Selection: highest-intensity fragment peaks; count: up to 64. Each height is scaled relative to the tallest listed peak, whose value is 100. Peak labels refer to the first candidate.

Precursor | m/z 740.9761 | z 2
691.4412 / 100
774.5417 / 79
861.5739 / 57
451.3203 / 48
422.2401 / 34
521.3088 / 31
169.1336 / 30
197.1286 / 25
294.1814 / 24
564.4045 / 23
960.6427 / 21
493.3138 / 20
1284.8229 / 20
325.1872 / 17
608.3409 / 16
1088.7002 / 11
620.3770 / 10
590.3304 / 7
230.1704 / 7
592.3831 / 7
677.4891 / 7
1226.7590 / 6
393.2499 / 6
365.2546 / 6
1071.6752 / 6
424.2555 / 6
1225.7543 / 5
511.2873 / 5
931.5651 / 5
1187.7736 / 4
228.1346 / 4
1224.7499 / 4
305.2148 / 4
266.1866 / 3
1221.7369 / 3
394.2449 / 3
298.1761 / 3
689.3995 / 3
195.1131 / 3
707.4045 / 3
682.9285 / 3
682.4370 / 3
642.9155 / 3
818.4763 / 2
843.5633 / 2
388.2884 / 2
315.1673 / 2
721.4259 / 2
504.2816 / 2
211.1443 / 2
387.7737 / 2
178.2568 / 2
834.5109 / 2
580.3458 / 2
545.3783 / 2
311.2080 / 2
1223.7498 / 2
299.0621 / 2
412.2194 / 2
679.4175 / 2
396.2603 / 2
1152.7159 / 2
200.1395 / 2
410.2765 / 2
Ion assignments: {"a2+": 169.13, "int. PP": 195.11, "b2+": 197.13, "int. VQ-CO": 200.14, "int. PL": 211.14, "int. VQ": 228.13, "a3+": 266.19, "b3+": 294.18, "int. SPL": 298.18, "cleaved tag": 305.21, "int. QVS": 315.17, "int. PVQ": 325.19, "a4+": 365.25, "b4+": 393.25, "int. QVSP": 412.22, "int. PPVQ": 422.24, "int. PVQV": 424.26, "y1+": 451.32, "a5+": 493.31, "b5-NH3+": 504.28, "int. PVQVS": 511.29, "b5+": 521.31, "y2+": 564.40, "a6+": 592.38, "int. PPVQVS": 608.34, "b6+": 620.38, "y9++": 642.92, "y3+": 677.49, "a7+": 679.42, "y10-H2O++": 682.44, "y10-NH3++": 682.93, "b7-H2O+": 689.40, "y10++": 691.44, "b7+": 707.40, "y4+": 774.54, "y5-H2O+": 843.56, "y5+": 861.57, "y6+": 960.64, "y7-NH3+": 1071.68, "y7+": 1088.70, "y8+": 1187.77, "y9+": 1284.82}
Peptide candidates:
1. VPPVQVSPLIK[+304.2071]	99%
PTMs: a TMTpro tag on K11; Elemental formula: C64[13C]7H122N14[15N]2O17; Monoisotopic mass: 1479.9349 Da; Precursor error: +1.8 ppm; Intensity explained: 91%; Measured neutral mass: 1479.938 Da; Order not fixed by the main ion series: none

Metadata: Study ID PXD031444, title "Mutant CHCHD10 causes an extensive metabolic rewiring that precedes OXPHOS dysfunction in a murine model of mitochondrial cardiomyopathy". The sample was obtained from Mus musculus. Experimental condition: material: heart. Proteins were subjected to digestion with trypsin. The instrument in this experiment was Orbitrap Fusion Lumos; ions were fragmented by HCD.